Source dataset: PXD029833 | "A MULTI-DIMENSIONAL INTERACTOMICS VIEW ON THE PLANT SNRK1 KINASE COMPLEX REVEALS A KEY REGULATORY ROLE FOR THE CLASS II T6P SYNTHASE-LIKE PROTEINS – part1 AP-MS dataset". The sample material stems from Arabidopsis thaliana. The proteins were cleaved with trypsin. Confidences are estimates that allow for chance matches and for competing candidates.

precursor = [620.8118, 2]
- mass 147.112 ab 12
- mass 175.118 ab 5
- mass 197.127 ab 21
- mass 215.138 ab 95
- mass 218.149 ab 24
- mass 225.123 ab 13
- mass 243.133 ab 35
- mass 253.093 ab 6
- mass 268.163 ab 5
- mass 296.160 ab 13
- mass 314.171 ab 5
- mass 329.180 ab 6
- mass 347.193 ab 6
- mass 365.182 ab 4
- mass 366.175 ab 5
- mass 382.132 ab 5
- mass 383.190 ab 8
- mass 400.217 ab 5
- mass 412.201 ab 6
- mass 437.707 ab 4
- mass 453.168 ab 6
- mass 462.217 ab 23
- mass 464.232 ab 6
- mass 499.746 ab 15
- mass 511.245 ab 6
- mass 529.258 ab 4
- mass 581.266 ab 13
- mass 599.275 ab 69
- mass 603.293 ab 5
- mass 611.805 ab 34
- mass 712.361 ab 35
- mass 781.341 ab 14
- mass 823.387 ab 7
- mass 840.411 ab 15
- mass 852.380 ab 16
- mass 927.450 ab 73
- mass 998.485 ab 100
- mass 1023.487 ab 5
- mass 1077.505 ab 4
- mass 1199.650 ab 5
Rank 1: ELASQIHDEAK
Chance of being right: 99%
Molecular formula: C52H85N15O20; Calculated monoisotopic mass: 1239.6095 Da; Matched intensity: 88%; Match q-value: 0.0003; Stretches of unproven order: E1-L2
What each peak is:
- mass 147.112 ab 12 id y1
- mass 175.118 ab 5 id none
- mass 197.127 ab 21 id none
- mass 215.138 ab 95 id a2
- mass 218.149 ab 24 id y2
- mass 225.123 ab 13 id b2-H2O
- mass 243.133 ab 35 id b2
- mass 253.093 ab 6 id internal HD
- mass 268.163 ab 5 id none
- mass 296.160 ab 13 id b3-H2O
- mass 314.171 ab 5 id b3
- mass 329.180 ab 6 id y3-H2O
- mass 347.193 ab 6 id y3
- mass 365.182 ab 4 id none
- mass 366.175 ab 5 id internal IHD
- mass 382.132 ab 5 id internal HDE
- mass 383.190 ab 8 id b4-H2O
- mass 400.217 ab 5 id internal LASQ
- mass 412.201 ab 6 id y7-NH3++
- mass 437.707 ab 4 id none
- mass 453.168 ab 6 id internal HDEA
- mass 462.217 ab 23 id y4
- mass 464.232 ab 6 id y8++
- mass 499.746 ab 15 id y9++
- mass 511.245 ab 6 id b5-H2O
- mass 529.258 ab 4 id b5
- mass 581.266 ab 13 id y5-H2O
- mass 599.275 ab 69 id y5
- mass 603.293 ab 5 id none
- mass 611.805 ab 34 id parent-H2O++
- mass 712.361 ab 35 id y6
- mass 781.341 ab 14 id none
- mass 823.387 ab 7 id y7-NH3
- mass 840.411 ab 15 id y7
- mass 852.380 ab 16 id none
- mass 927.450 ab 73 id y8
- mass 998.485 ab 100 id y9
- mass 1023.487 ab 5 id none
- mass 1077.505 ab 4 id none
- mass 1199.650 ab 5 id none